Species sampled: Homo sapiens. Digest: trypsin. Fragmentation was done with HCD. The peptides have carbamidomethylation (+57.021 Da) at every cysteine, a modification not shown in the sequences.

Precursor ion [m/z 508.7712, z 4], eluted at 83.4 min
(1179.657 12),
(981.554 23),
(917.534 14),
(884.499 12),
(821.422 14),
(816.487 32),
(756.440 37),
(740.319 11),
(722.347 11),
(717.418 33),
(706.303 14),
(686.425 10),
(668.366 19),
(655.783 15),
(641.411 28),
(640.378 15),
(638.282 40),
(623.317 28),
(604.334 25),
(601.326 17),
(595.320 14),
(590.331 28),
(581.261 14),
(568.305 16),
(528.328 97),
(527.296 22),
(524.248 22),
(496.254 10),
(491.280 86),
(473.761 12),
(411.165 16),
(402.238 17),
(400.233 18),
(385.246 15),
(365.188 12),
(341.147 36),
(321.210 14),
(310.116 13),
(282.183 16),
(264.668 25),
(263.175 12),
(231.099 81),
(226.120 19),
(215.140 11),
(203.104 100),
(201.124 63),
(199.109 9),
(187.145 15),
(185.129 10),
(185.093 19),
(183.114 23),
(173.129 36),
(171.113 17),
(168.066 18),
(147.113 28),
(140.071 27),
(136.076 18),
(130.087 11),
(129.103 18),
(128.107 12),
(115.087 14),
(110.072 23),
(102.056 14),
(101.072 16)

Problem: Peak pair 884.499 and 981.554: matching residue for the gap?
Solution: The two peaks differ by 97.055; this matches proline (P), residue mass 97.053.

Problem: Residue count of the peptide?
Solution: Peptide length = 18 residues.

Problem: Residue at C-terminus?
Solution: Lysine [K].

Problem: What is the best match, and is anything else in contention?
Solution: TEVTGDHIPTPQDLPQRK
P(correct): 0.99

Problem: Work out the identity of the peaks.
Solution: y1 (147.113) | y4 (528.328) | y4^2 (264.668) | y5 (641.411) | y5^2 (321.210) | y6 (756.440) | y7 (884.499) | y8 (981.554) | y8^2 (491.280) | y10 (1179.657) | y10^2 (590.331) | y15^3 (568.305) | y16^3 (601.326) | b2 (231.099) | b7 (740.319) | y1-18 (129.103) | y1-17 (130.087) | a2 (203.104) | int PT-28 (171.113) | int VT-28 (173.129) | int VT-18 (183.114) | int PT (199.109) | int VT (201.124) | int PQ (226.120) | int GDH (310.116) | int PQD (341.147) | int TGDH (411.165) | imm. Q (101.072) | imm. E (102.056) | imm. H (110.072)

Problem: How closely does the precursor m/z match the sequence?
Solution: Theoretical m/z 508.7669; mass error +8.4 ppm.

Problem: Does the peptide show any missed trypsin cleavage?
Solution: The sequence shows 1: after R17.

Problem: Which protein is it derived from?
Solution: cAMP-regulated phosphoprotein 19 (ARPP19, P56211), residues 85 to 102.

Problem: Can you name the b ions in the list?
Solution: b2 and b7.